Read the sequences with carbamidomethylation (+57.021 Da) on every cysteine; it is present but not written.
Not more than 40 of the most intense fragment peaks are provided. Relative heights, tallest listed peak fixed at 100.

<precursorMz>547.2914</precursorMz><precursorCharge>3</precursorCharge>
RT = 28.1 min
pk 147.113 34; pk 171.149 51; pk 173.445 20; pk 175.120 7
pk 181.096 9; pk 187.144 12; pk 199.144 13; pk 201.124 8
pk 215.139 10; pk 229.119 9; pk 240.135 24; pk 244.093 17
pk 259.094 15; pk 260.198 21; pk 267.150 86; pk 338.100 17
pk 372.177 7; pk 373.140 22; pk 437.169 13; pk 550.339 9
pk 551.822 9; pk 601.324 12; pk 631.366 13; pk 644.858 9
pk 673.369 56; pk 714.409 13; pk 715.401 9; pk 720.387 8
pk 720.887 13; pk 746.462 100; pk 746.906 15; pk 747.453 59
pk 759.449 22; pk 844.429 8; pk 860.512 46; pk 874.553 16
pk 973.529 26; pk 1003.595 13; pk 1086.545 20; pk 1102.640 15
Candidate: FFGGEEITKEEIIK
Confidence: almost certain, 99%
Elemental formula: C76H118N16O24
Monoisotopic mass: 1638.8505 Da
Precursor mass error: +1.1 ppm
Bonds covered: 10 of 13
Residues whose order the peaks leave open: G4-E5, E6-I7
Annotation: 147.113 is y1 | 260.198 is y2 | 187.144 is y3^2+ | 631.366 is y5 | 759.449 is y6 | 860.512 is y7 | 1102.640 is y9 | 551.822 is y9^2+ | 644.858 is y11^2+ | 673.369 is y12^2+ | 746.906 is y13^2+ | 267.150 is a2 | 244.093 is internal GGE | 372.177 is internal EEI | 373.140 is internal GGEE

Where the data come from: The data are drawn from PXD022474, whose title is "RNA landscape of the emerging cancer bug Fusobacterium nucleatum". Organism(s): Fusobacterium nucleatum subsp. nucleatum ATCC 23726. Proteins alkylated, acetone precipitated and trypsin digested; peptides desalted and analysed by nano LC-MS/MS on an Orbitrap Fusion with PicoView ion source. Sample details: strain: ATCC 23726. Protease: trypsin. Acquired on Orbitrap Fusion with HCD.